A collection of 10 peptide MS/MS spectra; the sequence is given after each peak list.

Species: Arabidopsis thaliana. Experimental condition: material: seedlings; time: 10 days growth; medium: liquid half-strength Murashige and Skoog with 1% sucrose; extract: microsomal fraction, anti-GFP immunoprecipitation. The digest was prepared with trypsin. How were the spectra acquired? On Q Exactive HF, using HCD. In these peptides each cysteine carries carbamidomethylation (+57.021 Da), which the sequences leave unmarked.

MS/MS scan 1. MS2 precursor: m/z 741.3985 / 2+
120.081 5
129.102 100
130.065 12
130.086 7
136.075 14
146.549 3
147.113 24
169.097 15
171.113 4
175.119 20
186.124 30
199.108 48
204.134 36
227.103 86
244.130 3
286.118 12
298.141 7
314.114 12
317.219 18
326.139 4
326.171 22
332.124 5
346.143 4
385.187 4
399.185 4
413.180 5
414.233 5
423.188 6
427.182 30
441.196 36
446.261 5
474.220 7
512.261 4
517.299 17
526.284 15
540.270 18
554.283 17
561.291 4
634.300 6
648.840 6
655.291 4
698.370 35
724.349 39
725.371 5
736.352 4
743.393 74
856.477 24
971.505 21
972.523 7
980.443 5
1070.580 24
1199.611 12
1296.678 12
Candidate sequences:
1. GKPEVDLPEAEIGK 99%
Molecular formula: C65H108N16O23 | Mass error: +3.5 ppm | Cleavages seen: 11 of 13 | Order not shown by the fragments: G1-K2, P8-E9
Fragment matches: y1-H2O = 129.102, y1-NH3 = 130.086, y1 = 147.113, b2-NH3 = 169.097, b2 = 186.124, y2 = 204.134, int(PEA) = 298.141, y3 = 317.219, int(PEV) = 326.171, int(PEAE) = 427.182, int(PEVD) = 441.196, y4 = 446.261, y5 = 517.299, int(PEAEI) = 540.270, int(PEVDL) = 554.283, y12(2+) = 648.840, y7 = 743.393, y8 = 856.477, y9 = 971.505, y10 = 1070.580, y11 = 1199.611, y12 = 1296.678

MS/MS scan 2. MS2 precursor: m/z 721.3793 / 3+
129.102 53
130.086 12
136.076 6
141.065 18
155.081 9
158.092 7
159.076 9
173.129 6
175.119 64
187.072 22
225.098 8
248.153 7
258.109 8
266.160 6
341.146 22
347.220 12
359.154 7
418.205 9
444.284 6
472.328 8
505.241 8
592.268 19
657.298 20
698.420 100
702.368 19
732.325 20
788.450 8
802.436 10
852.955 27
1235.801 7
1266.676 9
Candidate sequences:
1. ADATVTTVHSHTKDPEAIIR 99%
Molecular formula: C92H152N28O32 | Mass error: +1.5 ppm | Cleavages seen: 10 of 19 | Order not shown by the fragments: A1-D2, T7-V8, S10-D14, P15-E16, A17-I19
Fragment matches: y1-NH3 = 158.092, a2 = 159.076, y1 = 175.119, b2 = 187.072, int(HS) = 225.098, b3 = 258.109, b4-H2O = 341.146, b4 = 359.154, y4 = 472.328, y6 = 698.420, y12(2+) = 702.368, y14(2+) = 802.436, y15(2+) = 852.955, y11 = 1266.676

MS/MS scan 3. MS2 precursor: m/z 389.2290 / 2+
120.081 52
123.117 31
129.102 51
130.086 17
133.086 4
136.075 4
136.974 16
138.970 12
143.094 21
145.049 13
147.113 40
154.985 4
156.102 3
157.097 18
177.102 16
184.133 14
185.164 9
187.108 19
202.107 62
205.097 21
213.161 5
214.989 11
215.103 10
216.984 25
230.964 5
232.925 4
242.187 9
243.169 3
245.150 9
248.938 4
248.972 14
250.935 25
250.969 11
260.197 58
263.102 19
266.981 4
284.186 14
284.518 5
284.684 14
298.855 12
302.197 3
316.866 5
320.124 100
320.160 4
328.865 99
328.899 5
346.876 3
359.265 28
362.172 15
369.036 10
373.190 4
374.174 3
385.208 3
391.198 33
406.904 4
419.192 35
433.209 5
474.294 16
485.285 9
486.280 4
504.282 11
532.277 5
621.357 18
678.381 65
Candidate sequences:
1. VGFDVLK 99%
Molecular formula: C37H60N8O10 | Mass error: +0.3 ppm | Cleavages seen: 6 of 6 | Order not shown by the fragments: none
Fragment matches: Imm-F = 120.081, a2 = 129.102, y1-NH3 = 130.086, y1 = 147.113, b2 = 157.097, y2-H2O = 242.187, y2-NH3 = 243.169, y2 = 260.197, int(GFD) = 320.124, y3 = 359.265, int(FDV) = 362.172, a4 = 391.198, b4 = 419.192, y4 = 474.294, y5 = 621.357, y6 = 678.381

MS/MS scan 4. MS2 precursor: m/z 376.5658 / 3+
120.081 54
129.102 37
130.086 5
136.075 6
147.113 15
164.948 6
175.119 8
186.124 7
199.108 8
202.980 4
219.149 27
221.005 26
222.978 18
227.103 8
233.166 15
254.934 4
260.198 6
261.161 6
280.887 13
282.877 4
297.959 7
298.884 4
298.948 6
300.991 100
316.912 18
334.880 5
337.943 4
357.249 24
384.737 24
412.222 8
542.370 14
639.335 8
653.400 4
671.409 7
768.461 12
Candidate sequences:
1. IFVPEGKPLK 99%
Molecular formula: C55H90N12O13 | Mass error: +0.5 ppm | Cleavages seen: 7 of 9 | Order not shown by the fragments: I1-F2, G6-K7
Fragment matches: Imm-F = 120.081, y1-H2O = 129.102, y1-NH3 = 130.086, y1 = 147.113, a2 = 233.166, y2 = 260.198, b2 = 261.161, y3 = 357.249, y7(2+) = 384.737, int(PEGK) = 412.222, y5 = 542.370, y6-H2O = 653.400, y6 = 671.409, y7 = 768.461

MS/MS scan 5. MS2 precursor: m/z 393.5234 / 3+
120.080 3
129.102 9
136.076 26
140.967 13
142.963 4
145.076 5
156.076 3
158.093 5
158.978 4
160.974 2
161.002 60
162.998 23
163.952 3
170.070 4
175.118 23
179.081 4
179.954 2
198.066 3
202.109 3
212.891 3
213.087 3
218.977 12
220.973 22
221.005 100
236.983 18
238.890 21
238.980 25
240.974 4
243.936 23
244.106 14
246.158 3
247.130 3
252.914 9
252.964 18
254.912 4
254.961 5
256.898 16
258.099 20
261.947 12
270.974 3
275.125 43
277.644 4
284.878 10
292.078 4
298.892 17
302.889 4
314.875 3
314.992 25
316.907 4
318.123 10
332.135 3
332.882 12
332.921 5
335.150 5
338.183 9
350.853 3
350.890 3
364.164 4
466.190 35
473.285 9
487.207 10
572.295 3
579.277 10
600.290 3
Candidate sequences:
1. HHPDLIMCR 99%
Molecular formula: C49H79N17O13S2 | Mass error: -0.1 ppm | Cleavages seen: 6 of 8 | Source protein: PHD finger-like domain-containing protein 5B (At1g07170, Q0WMV8) | Species: Arabidopsis thaliana | Order not shown by the fragments: P3-D4
Fragment matches: y1-NH3 = 158.093, y1 = 175.118, b4(2+) = 244.106, a2 = 247.130, b2 = 275.125, y2-NH3 = 318.123, y2 = 335.150, y3 = 466.190, b4 = 487.207, a5 = 572.295, y4 = 579.277, b5 = 600.290

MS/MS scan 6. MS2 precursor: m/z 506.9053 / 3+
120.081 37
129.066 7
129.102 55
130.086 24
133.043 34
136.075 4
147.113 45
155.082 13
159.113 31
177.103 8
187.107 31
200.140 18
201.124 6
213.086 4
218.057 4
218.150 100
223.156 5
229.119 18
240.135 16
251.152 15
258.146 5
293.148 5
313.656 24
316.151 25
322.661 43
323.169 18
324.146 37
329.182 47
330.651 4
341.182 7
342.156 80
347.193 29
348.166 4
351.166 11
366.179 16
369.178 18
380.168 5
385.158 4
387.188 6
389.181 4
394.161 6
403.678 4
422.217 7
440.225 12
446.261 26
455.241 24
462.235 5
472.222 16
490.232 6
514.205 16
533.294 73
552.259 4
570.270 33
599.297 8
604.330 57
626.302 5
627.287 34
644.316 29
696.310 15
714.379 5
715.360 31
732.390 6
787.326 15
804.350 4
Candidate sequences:
1. GFHIDGCQASVEAK 99%
Molecular formula: C64H99N19O22S | Mass error: +0.5 ppm | Cleavages seen: 11 of 13 | Order not shown by the fragments: G1-H3
Fragment matches: Imm-F = 120.081, y1-H2O = 129.102, y1-NH3 = 130.086, Imm-C(cam) = 133.043, y1 = 147.113, int(SV-CO) = 159.113, a2 = 177.103, int(SV) = 187.107, y2-H2O = 200.140, y2-NH3 = 201.124, int(GC) = 218.057, y2 = 218.150, int(HI-CO) = 223.156, int(ID) = 229.119, int(HI) = 251.152, y5-H2O(2+) = 258.146, int(SVE) = 316.151, b3-H2O = 324.146, y3-H2O = 329.182, b3 = 342.156, y3 = 347.193, int(HID) = 366.179, b7-H2O(2+) = 385.158, int(ASVE) = 387.188, b7(2+) = 394.161, y4 = 446.261, b4 = 455.241, y5 = 533.294, b5-H2O = 552.259, b5 = 570.270, a6 = 599.297, y6 = 604.330, b6 = 627.287, y7-H2O = 714.379, y7-NH3 = 715.360, y7 = 732.390, b7 = 787.326

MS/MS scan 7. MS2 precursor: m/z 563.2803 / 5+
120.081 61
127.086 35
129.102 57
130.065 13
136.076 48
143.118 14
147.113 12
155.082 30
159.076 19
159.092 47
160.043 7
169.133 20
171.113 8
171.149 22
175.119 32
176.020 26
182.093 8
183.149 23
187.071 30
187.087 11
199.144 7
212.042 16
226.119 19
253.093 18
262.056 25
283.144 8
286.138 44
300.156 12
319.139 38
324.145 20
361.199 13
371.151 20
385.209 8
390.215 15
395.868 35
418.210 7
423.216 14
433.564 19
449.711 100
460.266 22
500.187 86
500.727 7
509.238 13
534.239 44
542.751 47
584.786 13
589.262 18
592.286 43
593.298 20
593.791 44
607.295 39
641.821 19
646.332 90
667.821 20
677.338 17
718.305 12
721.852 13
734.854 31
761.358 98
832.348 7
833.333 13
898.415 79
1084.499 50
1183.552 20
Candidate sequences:
1. QADKYEDKGPVIDAVVWHDGEVWR 99%
Molecular formula: C127H186N34O39 | Mass error: +1.2 ppm | Cleavages seen: 11 of 23 | Order not shown by the fragments: Q1-I12, G20-E21
Fragment matches: int(GP-CO) = 127.086, Imm-Y = 136.076, int(AV-CO) = 143.118, int(GP) = 155.082, int(AD-CO) = 159.076, Imm-W = 159.092, int(AV) = 171.113, int(VV-CO) = 171.149, y1 = 175.119, b2-H2O = 182.093, int(AD) = 187.071, int(VV) = 199.144, int(HD) = 253.093, int(DAV) = 286.138, int(IDA) = 300.156, int(WH) = 324.145, y2 = 361.199, int(DAVV) = 385.209, int(VWH) = 423.216, y7(2+) = 449.711, y3 = 460.266, b9-H2O(2+) = 509.238, y8-NH3(2+) = 534.239, y8(2+) = 542.751, b5-NH3 = 589.262, y9(2+) = 592.286, b11-H2O(2+) = 607.295, y10(2+) = 641.821, y5 = 646.332, y11(2+) = 677.338, b6-NH3 = 718.305, b13-NH3(2+) = 721.852, y12(2+) = 734.854, y6 = 761.358, b7-H2O = 832.348, b7-NH3 = 833.333, y7 = 898.415, y8 = 1084.499, y9 = 1183.552

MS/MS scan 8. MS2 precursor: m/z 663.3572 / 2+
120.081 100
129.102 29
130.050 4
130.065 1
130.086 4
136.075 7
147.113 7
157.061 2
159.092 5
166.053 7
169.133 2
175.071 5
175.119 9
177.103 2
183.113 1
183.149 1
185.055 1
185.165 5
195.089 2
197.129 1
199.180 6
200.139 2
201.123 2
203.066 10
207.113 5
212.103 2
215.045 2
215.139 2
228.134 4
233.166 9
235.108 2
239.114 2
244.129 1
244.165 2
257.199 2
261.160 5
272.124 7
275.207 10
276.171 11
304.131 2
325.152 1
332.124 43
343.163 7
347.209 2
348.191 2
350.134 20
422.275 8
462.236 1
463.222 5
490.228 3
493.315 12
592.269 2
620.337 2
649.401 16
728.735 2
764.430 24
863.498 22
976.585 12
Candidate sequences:
1. DSFLVDGVAFKK 99%
Molecular formula: C62H96N14O18 | Mass error: -2.2 ppm | Cleavages seen: 9 of 11 | Source protein: T-complex protein 1 subunit eta (CCT7, Q9SF16) | Species: Arabidopsis thaliana | Order not shown by the fragments: D1-S2, G7-V8
Fragment matches: Imm-F = 120.081, y1-H2O = 129.102, y1-NH3 = 130.086, y1 = 147.113, a2 = 175.071, b2-H2O = 185.055, b2 = 203.066, int(SF-CO) = 207.113, int(GVA) = 228.134, int(FL-CO) = 233.166, int(SF) = 235.108, y2-H2O = 257.199, int(FL) = 261.160, int(VDG) = 272.124, y2 = 275.207, int(FK) = 276.171, b3-H2O = 332.124, int(DGVA) = 343.163, int(AFK) = 347.209, int(SFL) = 348.191, b3 = 350.134, y3 = 422.275, b4 = 463.222, y4 = 493.315, y6 = 649.401, y7 = 764.430, y8 = 863.498, y9 = 976.585

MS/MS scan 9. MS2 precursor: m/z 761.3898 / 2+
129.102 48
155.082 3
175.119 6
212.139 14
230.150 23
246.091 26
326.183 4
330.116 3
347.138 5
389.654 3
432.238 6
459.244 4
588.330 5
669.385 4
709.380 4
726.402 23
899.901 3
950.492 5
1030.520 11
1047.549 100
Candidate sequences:
1. MNTKPSHGPIHFR 99%
Molecular formula: C67H104N22O17S | Mass error: -1.3 ppm | Cleavages seen: 9 of 12 | Order not shown by the fragments: M1-N2, P9-I10, H11-F12
Fragment matches: int(GP) = 155.082, y1 = 175.119, int(TK-H2O) = 212.139, int(TK) = 230.150, b2 = 246.091, b3-NH3 = 330.116, b3 = 347.138, y7(2+) = 432.238, y3 = 459.244, y10(2+) = 588.330, y5 = 669.385, y6-NH3 = 709.380, y6 = 726.402, y8 = 950.492, y9-NH3 = 1030.520, y9 = 1047.549

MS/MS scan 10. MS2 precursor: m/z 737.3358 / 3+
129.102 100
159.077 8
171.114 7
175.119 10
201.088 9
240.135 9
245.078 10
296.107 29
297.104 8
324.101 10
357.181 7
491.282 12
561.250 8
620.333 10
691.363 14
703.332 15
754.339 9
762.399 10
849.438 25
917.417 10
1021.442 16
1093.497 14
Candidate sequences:
1. SKDTEAAVDAEDESAAEKSEK 90%
Molecular formula: C88H144N24O42 | Mass error: -0.6 ppm | Cleavages seen: 9 of 20 | Order not shown by the fragments: S1-E5, V8-D9, A10-E11, D12-E13, K18-K21
Fragment matches: y1-H2O = 129.102, y4 = 491.282, b5 = 561.250, y5 = 620.333, y6 = 691.363, b7 = 703.332, y14(2+) = 754.339, y7 = 762.399, y8 = 849.438, b9 = 917.417, y10 = 1093.497